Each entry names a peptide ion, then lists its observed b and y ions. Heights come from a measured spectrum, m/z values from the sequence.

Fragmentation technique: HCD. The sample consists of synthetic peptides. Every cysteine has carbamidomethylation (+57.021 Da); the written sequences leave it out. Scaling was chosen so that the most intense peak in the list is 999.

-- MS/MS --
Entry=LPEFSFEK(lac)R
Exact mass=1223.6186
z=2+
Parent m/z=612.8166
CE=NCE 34
m/e,I,Annotation
175.119,186,y1
211.144,139,b2
326.177,10,y4²⁺
340.187,104,b3
375.235,210,y2
443.227,25,y6²⁺
487.255,26,b4
504.278,111,y3
556.275,482,y8²⁺
651.346,203,y4
738.378,576,y5
885.446,999,y6
1014.489,783,y7
1111.542,277,y8

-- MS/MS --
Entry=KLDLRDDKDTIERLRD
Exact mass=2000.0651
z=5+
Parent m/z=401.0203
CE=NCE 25
m/e,I,Annotation
134.045,21,y1
280.169,42,y4²⁺
339.849,21,y8³⁺
344.690,62,y5²⁺
357.213,354,b3
367.196,62,b9³⁺
371.216,208,b6²⁺
382.547,166,y9³⁺
420.890,999,y10³⁺
428.730,42,b7²⁺
451.756,395,y7²⁺
492.777,42,b8²⁺
509.270,375,y8²⁺
548.960,42,y13³⁺
587.303,62,y14³⁺

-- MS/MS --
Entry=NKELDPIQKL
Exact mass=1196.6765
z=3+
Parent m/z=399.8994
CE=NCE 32
m/e,I,Annotation
132.102,876,y1
243.145,479,b2
260.197,999,y2
299.700,958,y5²⁺
300.653,68,b5²⁺
372.188,890,b3
388.255,520,y3
485.272,520,b4
501.340,465,y4
598.392,630,y5
600.299,972,b5
697.352,110,b6

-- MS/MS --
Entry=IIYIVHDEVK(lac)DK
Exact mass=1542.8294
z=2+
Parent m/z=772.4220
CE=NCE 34
m/e,I,Annotation
147.113,128,y1
227.175,821,b2
262.140,187,y2
390.239,846,b3
462.256,291,y3
471.730,322,y7²⁺
503.323,144,b4
521.264,300,y8²⁺
561.324,153,y4
577.806,144,y9²⁺
602.391,27,b5
659.338,307,y10²⁺
690.367,205,y5
715.880,97,y11²⁺
739.450,46,b6
805.394,452,y6
854.477,53,b7
942.453,999,y7
983.520,80,b8
1041.521,767,y8
1082.588,71,b9
1154.605,328,y9
1282.704,28,b10
1317.668,535,y10
1397.731,39,b11
1430.753,31,y11

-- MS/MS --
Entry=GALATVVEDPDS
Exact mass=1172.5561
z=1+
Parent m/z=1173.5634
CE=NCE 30
m/e,I,Annotation
242.150,478,b3
313.187,456,b4
318.130,999,y3
414.235,652,b5
433.157,413,y4
513.303,586,b6
612.372,152,b7
661.268,152,y6
741.414,109,b8

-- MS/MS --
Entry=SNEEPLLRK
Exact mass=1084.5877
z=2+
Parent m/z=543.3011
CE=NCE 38
m/e,I,Annotation
147.113,120,y1
202.082,400,b2
303.214,60,y2
313.721,60,y5²⁺
331.125,160,b3
416.298,70,y3
460.167,10,b4
529.382,80,y4
626.435,999,y5
755.477,190,y6
884.520,200,y7
939.489,20,b8
998.563,10,y8

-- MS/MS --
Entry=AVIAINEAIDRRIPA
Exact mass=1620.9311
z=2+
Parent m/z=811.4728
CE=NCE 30
m/e,I,Annotation
171.113,150,b2
187.108,280,y2
284.197,240,b3
300.192,30,y3
355.234,390,b4
456.275,220,y8²⁺
468.318,100,b5
520.796,40,y9²⁺
577.817,30,y10²⁺
582.361,40,b6
612.394,999,y5
634.359,50,y11²⁺
661.881,440,b12²⁺
669.878,90,y12²⁺
711.404,80,b7
718.423,230,b13²⁺
726.420,110,y13²⁺
727.421,40,y6
775.954,569,y14²⁺
782.441,80,b8
895.525,60,b9
911.542,60,y8
1010.552,110,b10

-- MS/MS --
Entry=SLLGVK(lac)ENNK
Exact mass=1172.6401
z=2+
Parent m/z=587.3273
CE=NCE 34
m/e,I,Annotation
147.113,159,y1
201.123,719,b2
261.156,79,y2
314.207,72,b3
352.682,32,y5²⁺
371.229,145,b4
375.199,205,y3
402.217,74,y6²⁺
430.727,31,y7²⁺
470.297,37,b5
487.269,110,y8²⁺
504.241,211,y4
704.357,580,y5
803.426,169,y6
860.447,999,y7
973.531,454,y8
1086.615,17,y9

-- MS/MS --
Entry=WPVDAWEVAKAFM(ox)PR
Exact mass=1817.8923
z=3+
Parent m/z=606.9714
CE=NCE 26
m/e,I,Annotation
284.139,54,b2
383.208,76,b3
418.726,43,y7²⁺
419.207,33,y3
468.260,54,y8²⁺
532.781,98,y9²⁺
566.276,65,y4
569.272,22,b5
625.821,195,y10²⁺
627.319,11,b11²⁺
637.313,130,y5
661.340,109,y11²⁺
718.853,413,y12²⁺
765.408,54,y6
768.387,358,y13²⁺
816.914,999,y14²⁺
884.394,33,b7
935.513,22,y8
983.462,11,b8

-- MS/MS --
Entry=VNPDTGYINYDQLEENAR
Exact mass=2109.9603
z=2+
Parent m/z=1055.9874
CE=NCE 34
m/e,I,Annotation
175.119,262,y1
214.119,213,b2
246.156,75,y2
360.199,247,y3
489.242,228,y4
584.267,21,b6
618.284,233,y5
731.368,181,y6
747.331,46,b7
843.392,55,y14²⁺
859.427,519,y7
860.415,237,b8
949.432,25,y16²⁺
974.454,401,y8
974.458,401,b9
1137.517,444,y9
1137.521,444,b10
1251.560,999,y10
1252.548,678,b11
1364.644,620,y11
1527.707,183,y12
1584.729,283,y13
1685.777,160,y14
1800.803,74,y15
1897.856,59,y16

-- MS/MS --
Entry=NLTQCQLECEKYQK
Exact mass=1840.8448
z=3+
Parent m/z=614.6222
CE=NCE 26
m/e,I,Annotation
147.113,20,y1
228.134,140,b2
275.171,20,y2
329.182,20,b3
428.205,10,y6²⁺
438.235,20,y3
492.726,20,y7²⁺
549.268,20,y8²⁺
566.330,20,y4
613.298,20,y9²⁺
693.313,170,y10²⁺
695.372,10,y5
757.342,150,y11²⁺
807.866,999,y12²⁺
855.403,40,y6
864.408,40,y13²⁺
984.445,40,y7
1097.530,20,y8
1225.588,10,y9
1385.619,10,y10

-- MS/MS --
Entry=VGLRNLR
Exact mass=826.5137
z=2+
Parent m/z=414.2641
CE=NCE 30
m/e,I,Annotation
157.097,222,b2
175.119,999,y1
279.677,89,y4²⁺
288.203,111,y2
336.219,111,y5²⁺
364.730,266,y6²⁺
402.246,400,y3
426.282,155,b4
540.325,311,b5
653.409,444,b6
671.431,533,y5

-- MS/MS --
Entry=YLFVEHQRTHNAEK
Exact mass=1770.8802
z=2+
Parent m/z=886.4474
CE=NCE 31
m/e,I,Annotation
147.113,100,y1
276.155,80,y2
277.155,819,b2
347.193,220,y3
424.223,559,b3
461.235,290,y4
523.292,100,b4
560.784,210,y9²⁺
598.294,150,y5
625.305,140,y10²⁺
652.334,100,b5
656.333,70,b10²⁺
674.839,250,y11²⁺
699.342,220,y6
713.355,390,b11²⁺
748.374,729,y12²⁺
748.873,999,b12²⁺
789.393,180,b6
813.395,839,b13²⁺
855.443,330,y7
917.452,110,b7
983.502,260,y8
1073.553,100,b8
1120.561,569,y9
1249.603,440,y10
1311.659,210,b10
1348.672,250,y11
1425.702,140,b11
1495.740,190,y12
1496.739,150,b12